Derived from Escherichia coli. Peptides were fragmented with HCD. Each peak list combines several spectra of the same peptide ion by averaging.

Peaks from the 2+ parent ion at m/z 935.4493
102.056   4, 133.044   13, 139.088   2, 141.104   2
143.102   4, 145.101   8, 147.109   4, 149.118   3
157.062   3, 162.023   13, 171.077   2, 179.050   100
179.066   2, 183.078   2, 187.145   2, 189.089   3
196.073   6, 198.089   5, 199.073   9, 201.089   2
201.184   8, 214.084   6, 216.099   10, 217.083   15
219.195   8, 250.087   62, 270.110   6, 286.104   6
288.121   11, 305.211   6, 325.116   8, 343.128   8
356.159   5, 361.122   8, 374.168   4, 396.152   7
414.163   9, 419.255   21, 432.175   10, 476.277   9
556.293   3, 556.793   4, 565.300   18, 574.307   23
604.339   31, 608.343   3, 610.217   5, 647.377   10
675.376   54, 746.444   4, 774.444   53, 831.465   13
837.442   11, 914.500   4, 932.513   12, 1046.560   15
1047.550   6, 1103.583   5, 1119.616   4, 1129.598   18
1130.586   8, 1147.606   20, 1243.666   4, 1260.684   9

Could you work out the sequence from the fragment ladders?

The precursor at m/z 935.4493 with charge 2+ has a neutral mass of 1868.884 Da.

Reading from the C-terminal end, the y series starts at water plus a proton (19.018):
y(n) 179.050: +160.032 = a mass that would fit C + G
y(n) 250.087: +71.037 = A
y(n) 610.217: +360.130 = an unread stretch
Step from the final y ion to the whole peptide (MH+): 1259.67 = an unread stretch

In the b series, reading runs from the N-terminus and begins at a proton (1.007):
b1 419.255: +418.248 = N with the terminal +304.21
b2 476.277: +57.022 = G
b3 604.339: +128.062 = Q
b4 675.376: +71.037 = A
b5 774.444: +99.068 = V
b6 831.465: +57.021 = G
b7 932.513: +101.048 = T
b8 1046.560: +114.047 = N
b9 1147.606: +101.046 = T
b10 1260.684: +113.078 = L/I

Combined: [iTRAQ8plex]-NGQAVGTNTL[360.130]A[160.032]. These steps give only the mass of each gap. L is written for L/I.

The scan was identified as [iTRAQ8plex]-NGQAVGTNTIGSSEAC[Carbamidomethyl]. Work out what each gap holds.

360.130: GSSE, 360.128 by calculation
160.032: C[Carbamidomethyl], 160.031 by calculation
Peptide mass: 1868.884 Da (calculated).

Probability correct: 99%
Marked peaks: 179.050 is y1+; 250.087 is y2+; 610.217 is y6+; 419.255 is b1+; 476.277 is b2+; 604.339 is b3+; 675.376 is b4+; 774.444 is b5+; 831.465 is b6+; 932.513 is b7+; 1046.560 is b8+; 1147.606 is b9+; 1260.684 is b10+; 361.122 is y3-H2O+; 914.500 is b7-H2O+; 1129.598 is b9-H2O+; 1130.586 is b9-NH3+; 1243.666 is b10-NH3+; 647.377 is a4+; 746.444 is a5+; 1119.616 is a9+; 183.078 is int(EA-H2O); 189.089 is int(SE-CO); 198.089 is int(TN-H2O); 199.073 is int(SE-H2O); 201.089 is int(EA); 216.099 is int(TN); 217.083 is int(SE); 270.110 is int(SEA-H2O); 288.121 is int(SEA); 374.168 is int(GTNT); 102.056 is immonium E; 133.044 is immonium C(cam); 305.211 is tag ion; 1047.550 is b8+ isotope